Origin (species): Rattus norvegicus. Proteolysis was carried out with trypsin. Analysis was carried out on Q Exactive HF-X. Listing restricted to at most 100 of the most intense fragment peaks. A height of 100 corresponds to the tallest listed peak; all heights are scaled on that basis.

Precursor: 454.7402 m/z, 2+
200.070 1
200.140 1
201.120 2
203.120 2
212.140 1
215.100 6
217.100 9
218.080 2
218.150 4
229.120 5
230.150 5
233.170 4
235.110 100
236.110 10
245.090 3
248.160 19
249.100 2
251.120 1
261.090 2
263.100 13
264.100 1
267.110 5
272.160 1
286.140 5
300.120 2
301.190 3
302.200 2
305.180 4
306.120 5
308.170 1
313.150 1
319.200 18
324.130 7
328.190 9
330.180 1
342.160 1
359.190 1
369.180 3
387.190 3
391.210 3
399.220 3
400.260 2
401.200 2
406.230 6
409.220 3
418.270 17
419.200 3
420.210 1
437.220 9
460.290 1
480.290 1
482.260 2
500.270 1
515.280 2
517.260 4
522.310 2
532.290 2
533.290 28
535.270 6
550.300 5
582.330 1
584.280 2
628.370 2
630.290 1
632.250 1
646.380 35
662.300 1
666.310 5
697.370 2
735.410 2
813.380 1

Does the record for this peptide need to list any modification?
Negative.

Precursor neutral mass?
The neutral mass is 907.466 Da, from (m/z − 1.00728) × 2.

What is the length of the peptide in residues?
Number of residues: 8.

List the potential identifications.
DFIDVATK (prob. 0.99)

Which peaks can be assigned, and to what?
235.110 is a2, 646.380 is y6, 533.290 is y5, 248.160 is y2, 319.200 is y3, 418.270 is y4, 263.100 is b2, 328.190 is IDV internal, 286.140 is DVA internal, 229.120 is ID internal, 230.150 is y2-H2O, 387.190 is DVAT internal, 245.090 is b2-H2O, 301.190 is y3-H2O, 515.280 is y5-H2O, 628.370 is y6-H2O, 201.120 is y4-NH3 2+, 400.260 is y4-H2O, 272.160 is VAT internal